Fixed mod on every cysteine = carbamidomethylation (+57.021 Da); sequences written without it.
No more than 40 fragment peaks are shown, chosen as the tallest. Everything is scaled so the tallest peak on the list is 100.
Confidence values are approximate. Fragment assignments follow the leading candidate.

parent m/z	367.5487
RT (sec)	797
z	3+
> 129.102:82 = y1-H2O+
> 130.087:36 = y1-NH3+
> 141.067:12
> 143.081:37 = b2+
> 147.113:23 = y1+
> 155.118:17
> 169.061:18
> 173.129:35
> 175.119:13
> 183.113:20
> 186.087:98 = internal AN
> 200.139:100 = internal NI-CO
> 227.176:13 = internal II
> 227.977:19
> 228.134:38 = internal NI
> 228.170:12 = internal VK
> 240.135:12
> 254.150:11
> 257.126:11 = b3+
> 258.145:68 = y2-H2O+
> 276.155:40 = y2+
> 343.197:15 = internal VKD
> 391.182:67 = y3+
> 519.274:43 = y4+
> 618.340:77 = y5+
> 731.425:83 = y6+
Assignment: AANIIVKDEK (prob. 99%)
PTMs: none; Calculated monoisotopic mass: 1099.6237 Da; Precursor mass error: +0.5 ppm; Matched intensity: 84%; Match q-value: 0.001; Source protein: Fumarate reductase subunit C (frdC, P0A8Q2); Organism: Escherichia coli; Neutral mass: 1099.624 Da; Order not fixed by the main ion series: none

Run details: Sample organism: Escherichia coli. Strep-Tactin XT affinity-purified microcompartments separated by SDS-PAGE; ~5 mm gel bands reduced, alkylated, trypsin digested; nano C18 LC with NanoMate electrospray, Bruker solariX XR FT-ICR, HCD MS/MS, Sequest HT search. Peptides were generated by digestion with trypsin. Fragmentation technique: HCD.